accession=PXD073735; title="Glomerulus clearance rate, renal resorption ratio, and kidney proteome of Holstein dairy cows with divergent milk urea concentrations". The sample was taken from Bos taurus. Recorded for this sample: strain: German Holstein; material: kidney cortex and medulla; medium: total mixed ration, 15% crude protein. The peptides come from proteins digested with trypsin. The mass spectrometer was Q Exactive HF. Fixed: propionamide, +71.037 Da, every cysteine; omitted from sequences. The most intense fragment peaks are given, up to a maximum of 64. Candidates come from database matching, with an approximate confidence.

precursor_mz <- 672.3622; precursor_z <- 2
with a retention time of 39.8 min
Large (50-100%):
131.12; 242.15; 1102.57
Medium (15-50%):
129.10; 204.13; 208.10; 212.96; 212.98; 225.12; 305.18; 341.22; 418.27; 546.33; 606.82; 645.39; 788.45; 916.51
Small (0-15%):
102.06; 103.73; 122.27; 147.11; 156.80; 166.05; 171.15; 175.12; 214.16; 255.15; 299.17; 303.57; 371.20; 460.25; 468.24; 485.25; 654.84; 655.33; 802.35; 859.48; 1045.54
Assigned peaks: y1 at 147.11 | y2 at 204.13 | y3 at 305.18 | y4 at 418.27 | y5 at 546.33 | y6 at 645.39 | y7 at 788.45 | y8 at 859.48 | y9 at 916.51 | y10 at 1045.54 | y11 at 1102.57 | b2 at 242.15 | b3 at 299.17 | y1-H2O at 129.10 | y12-H2O++ at 606.82 | b2-NH3 at 225.12 | a2 at 214.16 | internal VQL at 341.22 | imm(E) at 102.06
Leading candidate: LQGEGAE(+14.02)VQLTGK
Est. probability: 0.90
Molecular formula: C57H98N16O21; Calculated mass: 1342.7092 Da; Share of listed intensity explained: 65%; Cleavages seen: 11 of 12; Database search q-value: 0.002; Organism: Bos taurus; Order not shown by the fragments: L1-Q2